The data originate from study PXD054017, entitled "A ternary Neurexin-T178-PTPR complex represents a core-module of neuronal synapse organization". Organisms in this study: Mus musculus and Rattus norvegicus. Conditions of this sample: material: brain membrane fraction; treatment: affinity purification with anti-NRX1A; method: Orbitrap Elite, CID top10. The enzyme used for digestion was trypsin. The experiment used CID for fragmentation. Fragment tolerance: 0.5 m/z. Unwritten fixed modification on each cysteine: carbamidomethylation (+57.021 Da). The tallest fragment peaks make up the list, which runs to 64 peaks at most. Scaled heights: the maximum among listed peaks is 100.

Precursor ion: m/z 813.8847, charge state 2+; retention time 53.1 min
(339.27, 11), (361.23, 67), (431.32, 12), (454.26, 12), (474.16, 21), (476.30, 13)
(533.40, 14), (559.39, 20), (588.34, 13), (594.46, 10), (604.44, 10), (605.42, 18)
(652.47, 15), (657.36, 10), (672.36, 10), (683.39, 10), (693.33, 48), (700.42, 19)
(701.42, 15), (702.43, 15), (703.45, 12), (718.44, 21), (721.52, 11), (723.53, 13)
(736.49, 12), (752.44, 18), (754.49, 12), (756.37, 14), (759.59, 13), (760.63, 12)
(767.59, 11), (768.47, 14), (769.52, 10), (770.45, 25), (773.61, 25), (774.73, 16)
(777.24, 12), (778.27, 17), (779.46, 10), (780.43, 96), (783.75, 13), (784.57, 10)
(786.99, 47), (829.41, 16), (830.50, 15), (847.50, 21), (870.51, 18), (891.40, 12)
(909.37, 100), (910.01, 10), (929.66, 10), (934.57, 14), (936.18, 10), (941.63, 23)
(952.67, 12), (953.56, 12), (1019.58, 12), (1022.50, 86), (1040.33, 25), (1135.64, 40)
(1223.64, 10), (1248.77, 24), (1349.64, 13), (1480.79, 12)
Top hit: NYTLLLESCEQEK (0.99)
Chemical formula: C69H111N17O26S; Theoretical neutral mass: 1625.7607 Da; Precursor mass error: -3.6 ppm; Intensity explained: 49%; Backbone bonds with an ion: 10 of 12; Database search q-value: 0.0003; Stretches of unproven order: N1-Y2, Q11-E12
Annotation:
(339.27, 11) ?, (361.23, 67) b3-H2O, (431.32, 12) ?, (454.26, 12) ?, (474.16, 21) ?, (476.30, 13) ?
(533.40, 14) y4, (559.39, 20) ?, (588.34, 13) b5-NH3, (594.46, 10) ?, (604.44, 10) ?, (605.42, 18) b5
(652.47, 15) ?, (657.36, 10) ?, (672.36, 10) ?, (683.39, 10) ?, (693.33, 48) y5, (700.42, 19) b6-H2O
(701.42, 15) ?, (702.43, 15) ?, (703.45, 12) ?, (718.44, 21) b6, (721.52, 11) ?, (723.53, 13) ?
(736.49, 12) ?, (752.44, 18) ?, (754.49, 12) ?, (756.37, 14) ?, (759.59, 13) ?, (760.63, 12) ?
(767.59, 11) ?, (768.47, 14) ?, (769.52, 10) ?, (770.45, 25) ?, (773.61, 25) ?, (774.73, 16) ?
(777.24, 12) ?, (778.27, 17) ?, (779.46, 10) ?, (780.43, 96) y6, (783.75, 13) ?, (784.57, 10) ?
(786.99, 47) ?, (829.41, 16) b7-H2O, (830.50, 15) ?, (847.50, 21) b7, (870.51, 18) ?, (891.40, 12) y7-H2O
(909.37, 100) y7, (910.01, 10) ?, (929.66, 10) ?, (934.57, 14) b8, (936.18, 10) ?, (941.63, 23) ?
(952.67, 12) ?, (953.56, 12) ?, (1019.58, 12) ?, (1022.50, 86) y8, (1040.33, 25) ?, (1135.64, 40) y9
(1223.64, 10) b10, (1248.77, 24) y10, (1349.64, 13) y11, (1480.79, 12) b12